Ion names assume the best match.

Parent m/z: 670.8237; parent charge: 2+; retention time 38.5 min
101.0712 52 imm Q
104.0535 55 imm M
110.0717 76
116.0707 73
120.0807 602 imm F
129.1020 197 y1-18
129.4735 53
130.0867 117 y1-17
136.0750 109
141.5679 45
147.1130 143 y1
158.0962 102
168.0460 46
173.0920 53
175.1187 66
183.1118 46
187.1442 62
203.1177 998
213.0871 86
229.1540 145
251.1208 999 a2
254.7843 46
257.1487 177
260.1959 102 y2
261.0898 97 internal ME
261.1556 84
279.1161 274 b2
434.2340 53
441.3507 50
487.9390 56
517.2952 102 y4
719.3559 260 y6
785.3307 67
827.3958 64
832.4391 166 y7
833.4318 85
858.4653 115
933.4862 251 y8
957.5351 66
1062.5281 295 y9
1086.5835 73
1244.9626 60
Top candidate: FMETLSDEQIK - 99%
Monoisotopic mass: 1339.6330 Da | Precursor mass error: -0.1 ppm | Matched intensity: 56% | Protein's organism: Diaphorina citri | Order not shown by the fragments: F1-M2, S6-D7, E8-Q9

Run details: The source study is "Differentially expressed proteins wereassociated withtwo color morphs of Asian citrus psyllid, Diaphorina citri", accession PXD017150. The material is from Diaphorina citri. Digestion: trypsin. Analysis was carried out on Q Exactive.